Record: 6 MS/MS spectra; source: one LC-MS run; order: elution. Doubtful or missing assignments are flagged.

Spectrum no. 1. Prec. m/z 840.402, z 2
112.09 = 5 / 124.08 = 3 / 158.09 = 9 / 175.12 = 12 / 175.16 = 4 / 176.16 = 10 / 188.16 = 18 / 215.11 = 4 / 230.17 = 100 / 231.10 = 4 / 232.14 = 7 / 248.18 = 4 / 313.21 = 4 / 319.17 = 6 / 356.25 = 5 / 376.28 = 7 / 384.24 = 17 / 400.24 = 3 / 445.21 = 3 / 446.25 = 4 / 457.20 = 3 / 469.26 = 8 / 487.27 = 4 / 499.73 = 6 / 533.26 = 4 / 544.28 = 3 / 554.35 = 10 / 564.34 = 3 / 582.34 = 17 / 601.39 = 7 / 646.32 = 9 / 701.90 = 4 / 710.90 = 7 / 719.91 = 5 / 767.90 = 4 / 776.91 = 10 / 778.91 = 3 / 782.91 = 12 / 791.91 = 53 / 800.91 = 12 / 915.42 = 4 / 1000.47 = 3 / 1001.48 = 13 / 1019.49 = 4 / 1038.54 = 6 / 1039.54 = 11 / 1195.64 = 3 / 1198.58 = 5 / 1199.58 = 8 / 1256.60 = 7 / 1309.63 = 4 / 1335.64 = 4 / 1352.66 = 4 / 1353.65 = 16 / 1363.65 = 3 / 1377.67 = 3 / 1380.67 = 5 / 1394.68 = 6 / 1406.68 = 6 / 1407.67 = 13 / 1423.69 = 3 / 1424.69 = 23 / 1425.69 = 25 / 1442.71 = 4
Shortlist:
1) (tmt)-PGPTPSGTNVGS(ph)SGR | 90%
2) (tmt)-PGPTPSGTNVGSS(ph)GR | 5%
Too few site-determining ions to place the modification firmly.
Labelled peaks, taking the likeliest candidate: 112.09 = imm R-NH3; 158.09 = y1-NH3; 175.12 = y1; 215.11 = y2-NH3; 230.17 = whole tag; 232.14 = y2; 319.17 = y3; 356.25 = a2; 384.24 = b2; 445.21 = y5-H3PO4; 544.28 = y6-H3PO4; 554.35 = a4; 564.34 = b4-H2O; 582.34 = b4; 1038.54 = b9; 1198.58 = y13-H3PO4

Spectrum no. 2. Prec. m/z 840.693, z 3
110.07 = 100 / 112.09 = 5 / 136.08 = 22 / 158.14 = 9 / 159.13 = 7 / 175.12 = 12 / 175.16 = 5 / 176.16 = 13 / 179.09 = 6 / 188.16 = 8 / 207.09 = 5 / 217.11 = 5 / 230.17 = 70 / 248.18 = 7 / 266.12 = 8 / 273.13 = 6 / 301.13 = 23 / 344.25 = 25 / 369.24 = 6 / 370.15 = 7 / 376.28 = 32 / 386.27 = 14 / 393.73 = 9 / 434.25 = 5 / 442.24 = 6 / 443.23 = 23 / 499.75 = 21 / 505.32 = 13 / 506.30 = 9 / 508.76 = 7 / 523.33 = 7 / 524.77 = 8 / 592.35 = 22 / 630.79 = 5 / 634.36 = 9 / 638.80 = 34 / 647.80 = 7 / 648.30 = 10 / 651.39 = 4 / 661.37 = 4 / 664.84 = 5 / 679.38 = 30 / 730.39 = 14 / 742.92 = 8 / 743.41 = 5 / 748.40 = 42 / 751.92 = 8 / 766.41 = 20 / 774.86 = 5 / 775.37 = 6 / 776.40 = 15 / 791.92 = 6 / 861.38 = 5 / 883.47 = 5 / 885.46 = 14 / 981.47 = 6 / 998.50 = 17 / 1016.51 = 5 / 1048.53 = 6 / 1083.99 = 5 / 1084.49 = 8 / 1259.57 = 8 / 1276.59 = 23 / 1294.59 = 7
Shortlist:
1) (tmt)-RHQYS(ph)DYDYHS(ph)SSEK(tmt) | 80%
2) (tmt)-RHQYS(ph)DYDYHSS(ph)SEK(tmt) | 15%
Too few site-determining ions to place the modification firmly.
Labelled peaks, taking the likeliest candidate: 110.07 = imm H; 112.09 = imm R-NH3; 136.08 = imm Y; 230.17 = whole tag; 266.12 = internal HQ; 273.13 = internal YH-CO; 301.13 = internal YH; 376.28 = y1; 386.27 = b1; 442.24 = b5-H3PO4 2+; 443.23 = y6-H3PO4 2+; 499.75 = b6-H3PO4 2+; 505.32 = y2; 506.30 = b2-NH3; 523.33 = b2; 524.77 = y7-H3PO4 2+; 592.35 = y3; 634.36 = b3-NH3; 638.80 = b8-H3PO4 2+; 651.39 = b3; 661.37 = y4-H2O; 679.38 = y4; 748.40 = y5-H3PO4; 883.47 = b5-H3PO4; 885.46 = y6-H3PO4; 998.50 = b6-H3PO4; 1048.53 = y7-H3PO4; 1276.59 = b8-H3PO4

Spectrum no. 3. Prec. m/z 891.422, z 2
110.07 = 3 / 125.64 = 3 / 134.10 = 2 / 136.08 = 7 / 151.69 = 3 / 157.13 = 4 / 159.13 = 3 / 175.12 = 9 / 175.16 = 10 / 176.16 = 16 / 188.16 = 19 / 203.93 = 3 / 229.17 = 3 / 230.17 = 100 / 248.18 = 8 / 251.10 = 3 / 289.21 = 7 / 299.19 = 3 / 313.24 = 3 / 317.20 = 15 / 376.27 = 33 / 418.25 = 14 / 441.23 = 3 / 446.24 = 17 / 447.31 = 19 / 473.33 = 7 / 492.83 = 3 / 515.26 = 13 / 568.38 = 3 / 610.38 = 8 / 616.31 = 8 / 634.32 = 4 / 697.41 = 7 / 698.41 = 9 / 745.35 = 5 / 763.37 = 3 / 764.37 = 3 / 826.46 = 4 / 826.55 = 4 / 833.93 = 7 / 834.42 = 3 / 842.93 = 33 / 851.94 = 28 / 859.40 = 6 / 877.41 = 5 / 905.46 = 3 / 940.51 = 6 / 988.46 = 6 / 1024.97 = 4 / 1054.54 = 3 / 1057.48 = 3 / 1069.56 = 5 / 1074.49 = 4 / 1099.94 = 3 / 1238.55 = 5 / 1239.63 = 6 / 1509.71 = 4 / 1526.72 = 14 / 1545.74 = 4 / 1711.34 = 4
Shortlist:
1) (tmt)-SESTENQS(ph)YAK(tmt) | 50%
2) (tmt)-SES(ph)TENQSYAK(tmt) | 45%
3) (tmt)-SEST(ph)ENQSYAK(tmt) | 5%
Too few site-determining ions to place the modification firmly.
Labelled peaks, taking the likeliest candidate: 136.08 = imm Y; 230.17 = whole tag; 289.21 = a1; 317.20 = b1; 376.27 = y1; 418.25 = a2; 446.24 = b2; 447.31 = y2; 515.26 = b3-H2O; 610.38 = y3; 616.31 = b4-H2O; 634.32 = b4; 745.35 = b5-H2O; 763.37 = b5; 859.40 = b6-H2O; 877.41 = b6; 1074.49 = b8-H3PO4

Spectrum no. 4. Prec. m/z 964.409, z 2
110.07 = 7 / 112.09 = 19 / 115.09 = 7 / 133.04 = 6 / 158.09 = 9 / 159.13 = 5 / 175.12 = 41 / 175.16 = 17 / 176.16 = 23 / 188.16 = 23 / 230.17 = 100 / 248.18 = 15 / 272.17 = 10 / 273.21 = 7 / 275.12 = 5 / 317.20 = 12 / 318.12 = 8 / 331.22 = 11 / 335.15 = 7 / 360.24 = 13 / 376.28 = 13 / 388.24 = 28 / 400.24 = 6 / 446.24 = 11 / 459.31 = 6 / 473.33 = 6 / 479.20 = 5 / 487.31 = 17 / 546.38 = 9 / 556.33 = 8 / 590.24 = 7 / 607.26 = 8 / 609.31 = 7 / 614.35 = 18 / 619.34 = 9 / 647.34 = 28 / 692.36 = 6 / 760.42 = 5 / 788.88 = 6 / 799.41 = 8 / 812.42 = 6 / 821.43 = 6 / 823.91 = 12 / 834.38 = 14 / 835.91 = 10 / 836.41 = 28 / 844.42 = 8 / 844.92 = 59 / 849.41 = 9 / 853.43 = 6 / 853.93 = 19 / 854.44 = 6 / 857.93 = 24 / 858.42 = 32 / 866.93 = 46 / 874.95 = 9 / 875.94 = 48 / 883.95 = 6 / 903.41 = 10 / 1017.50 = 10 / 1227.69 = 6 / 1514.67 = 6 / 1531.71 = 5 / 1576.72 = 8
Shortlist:
1) (tmt)-TS(ph)C(cam)RLS(ph)GGLGAGSC(cam)R | 85%
2) another sequence or form | 15%
Labelled peaks: 112.09 = imm R-NH3; 133.04 = imm C(cam); 158.09 = y1-NH3; 175.12 = y1; 230.17 = whole tag; 318.12 = y2-NH3; 331.22 = b1; 335.15 = y2; 400.24 = b2-H3PO4; 479.20 = y4; 590.24 = y6-NH3; 607.26 = y6; 834.38 = y9; 903.41 = y10-H3PO4

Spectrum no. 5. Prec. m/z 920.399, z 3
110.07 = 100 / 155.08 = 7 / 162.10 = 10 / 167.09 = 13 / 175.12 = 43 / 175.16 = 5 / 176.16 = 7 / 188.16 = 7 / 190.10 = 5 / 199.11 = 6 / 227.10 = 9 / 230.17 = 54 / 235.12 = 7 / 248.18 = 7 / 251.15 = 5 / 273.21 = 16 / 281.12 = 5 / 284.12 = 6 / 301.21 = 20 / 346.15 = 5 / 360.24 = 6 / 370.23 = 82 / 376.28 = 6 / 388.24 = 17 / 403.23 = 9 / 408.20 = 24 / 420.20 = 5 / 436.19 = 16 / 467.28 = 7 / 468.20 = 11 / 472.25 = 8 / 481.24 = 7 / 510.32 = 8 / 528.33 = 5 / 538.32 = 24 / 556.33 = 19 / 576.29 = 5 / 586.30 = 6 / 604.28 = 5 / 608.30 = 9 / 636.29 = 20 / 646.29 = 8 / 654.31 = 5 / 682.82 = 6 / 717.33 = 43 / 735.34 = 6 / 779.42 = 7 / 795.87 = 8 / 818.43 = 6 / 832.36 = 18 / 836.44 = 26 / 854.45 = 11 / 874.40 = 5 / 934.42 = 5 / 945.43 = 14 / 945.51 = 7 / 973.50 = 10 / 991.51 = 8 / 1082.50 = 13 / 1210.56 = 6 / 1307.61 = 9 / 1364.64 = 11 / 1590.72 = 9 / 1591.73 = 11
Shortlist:
1) (tmt)-AS(ph)PAPGSGHPEGPGAHLDMNS(ph)LDR | 99%
Labelled peaks: 110.07 = imm H; 155.08 = internal PG; 175.12 = y1; 199.11 = internal PE-CO; 227.10 = internal PE; 230.17 = whole tag; 235.12 = internal HP; 251.15 = internal HL; 273.21 = a1; 284.12 = internal PEG; 301.21 = b1; 370.23 = b2-H3PO4; 403.23 = y3; 436.19 = internal PGSGH; 467.28 = b3-H3PO4; 468.20 = b2; 472.25 = y4-H3PO4; 538.32 = b4-H3PO4; 586.30 = y5-H3PO4; 608.30 = a4; 636.29 = b4; 654.31 = y12-H3PO4 2+; 682.82 = y13-H3PO4 2+; 717.33 = y6-H3PO4; 779.42 = b7-H3PO4; 795.87 = y15-H3PO4 2+; 832.36 = y7-H3PO4; 836.44 = b8-H3PO4; 934.42 = b8; 973.50 = b9-H3PO4; 1082.50 = y9-H3PO4; 1210.56 = y11-H3PO4; 1307.61 = y12-H3PO4; 1364.64 = y13-H3PO4; 1590.72 = y15-H3PO4; 1591.73 = y15-H3PO4 iso1

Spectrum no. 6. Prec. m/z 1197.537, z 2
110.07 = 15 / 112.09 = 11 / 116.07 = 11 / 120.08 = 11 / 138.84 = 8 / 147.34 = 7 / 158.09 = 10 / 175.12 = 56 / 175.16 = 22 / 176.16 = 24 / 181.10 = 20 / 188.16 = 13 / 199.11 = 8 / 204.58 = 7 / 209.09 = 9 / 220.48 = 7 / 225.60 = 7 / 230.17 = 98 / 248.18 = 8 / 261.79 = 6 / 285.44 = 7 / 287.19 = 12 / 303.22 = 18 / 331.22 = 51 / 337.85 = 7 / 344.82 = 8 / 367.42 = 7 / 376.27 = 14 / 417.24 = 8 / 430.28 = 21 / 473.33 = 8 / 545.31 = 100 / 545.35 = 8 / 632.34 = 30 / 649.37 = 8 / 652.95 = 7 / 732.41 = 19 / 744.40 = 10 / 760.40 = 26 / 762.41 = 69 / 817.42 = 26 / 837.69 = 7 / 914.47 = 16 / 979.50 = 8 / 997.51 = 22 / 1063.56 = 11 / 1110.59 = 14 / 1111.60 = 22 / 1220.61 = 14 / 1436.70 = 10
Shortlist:
1) (tmt)-TVDSQGPT(ph)PVC(cam)T(ph)PTFLER | 98%
Labelled peaks: 112.09 = imm R-NH3; 120.08 = imm F; 158.09 = y1-NH3; 175.12 = y1; 181.10 = internal PT-H2O; 199.11 = internal PT; 230.17 = whole tag; 303.22 = a1; 331.22 = b1; 417.24 = y3; 430.28 = b2; 545.31 = b3; 632.34 = b4; 732.41 = a5; 744.40 = y6-H2O; 760.40 = b5; 762.41 = y6; 817.42 = b6; 914.47 = b7; 997.51 = b8-H3PO4

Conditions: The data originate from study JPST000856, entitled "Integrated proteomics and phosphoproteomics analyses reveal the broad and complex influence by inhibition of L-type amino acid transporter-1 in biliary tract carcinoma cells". Source species: Homo sapiens. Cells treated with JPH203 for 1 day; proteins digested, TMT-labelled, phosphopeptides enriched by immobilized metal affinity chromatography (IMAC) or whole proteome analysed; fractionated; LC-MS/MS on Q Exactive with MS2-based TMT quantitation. Experimental condition: strain: KKU-213; material: biliary tract cancer cells; extract: IMAC phosphopeptide enrichment. The sample was digested using trypsin. Which instrument? Q Exactive.